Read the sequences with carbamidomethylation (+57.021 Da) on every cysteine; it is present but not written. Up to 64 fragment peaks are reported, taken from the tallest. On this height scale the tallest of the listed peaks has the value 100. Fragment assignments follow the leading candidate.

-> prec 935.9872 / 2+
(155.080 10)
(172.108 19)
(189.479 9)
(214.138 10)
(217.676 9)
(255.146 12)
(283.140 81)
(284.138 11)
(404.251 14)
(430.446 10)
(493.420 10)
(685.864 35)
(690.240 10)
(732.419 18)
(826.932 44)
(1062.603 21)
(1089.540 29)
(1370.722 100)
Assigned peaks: 404.251 y4, 732.419 y7, 1089.540 y10, 1370.722 y13, 685.864 y13++, 826.932 y16++, 155.080 internal-PG, 283.140 internal-PGQ
Possible sequences:
1. AFPGQPAINQDSQISGLK [fairly high, 90%]
Modifications: none; Formula: C82H131N23O27; Monoisotopic mass: 1869.9585 Da; Precursor mass error: +0.7 ppm; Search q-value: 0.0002; Species: Bacillus atrophaeus; Neutral mass: 1869.960 Da; Order taken from the database: A1-F2, P3-Q5, P6-I8, N9-D11, S12-I14, S15-K18

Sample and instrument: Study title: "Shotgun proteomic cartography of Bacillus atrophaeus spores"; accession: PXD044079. The sample originates from Bacillus atrophaeus ATCC 9372. The sample: strain: ATCC 9372; material: spores; extract: SDS-PAGE single band, trypsin digest. The protease here was trypsin. Acquisition instrument: Q Exactive HF.